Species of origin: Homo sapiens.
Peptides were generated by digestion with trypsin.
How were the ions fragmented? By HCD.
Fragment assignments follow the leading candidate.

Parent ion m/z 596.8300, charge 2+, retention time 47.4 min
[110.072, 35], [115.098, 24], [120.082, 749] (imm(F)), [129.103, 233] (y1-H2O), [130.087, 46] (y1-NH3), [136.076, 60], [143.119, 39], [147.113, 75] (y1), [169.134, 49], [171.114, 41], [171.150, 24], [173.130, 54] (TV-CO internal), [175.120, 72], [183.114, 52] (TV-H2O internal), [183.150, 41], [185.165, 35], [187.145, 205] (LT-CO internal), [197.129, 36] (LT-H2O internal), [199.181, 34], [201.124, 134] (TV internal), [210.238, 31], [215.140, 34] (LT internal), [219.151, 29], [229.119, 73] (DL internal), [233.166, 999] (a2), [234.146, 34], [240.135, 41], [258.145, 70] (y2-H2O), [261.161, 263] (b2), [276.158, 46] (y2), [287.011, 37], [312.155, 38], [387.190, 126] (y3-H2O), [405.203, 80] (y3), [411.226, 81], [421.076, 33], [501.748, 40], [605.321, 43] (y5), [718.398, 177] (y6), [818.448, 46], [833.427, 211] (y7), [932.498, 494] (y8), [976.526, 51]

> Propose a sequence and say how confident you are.
FIVDLTVQ[Deamidated]EK
Reliability: very high, 99%
Other contenders: none found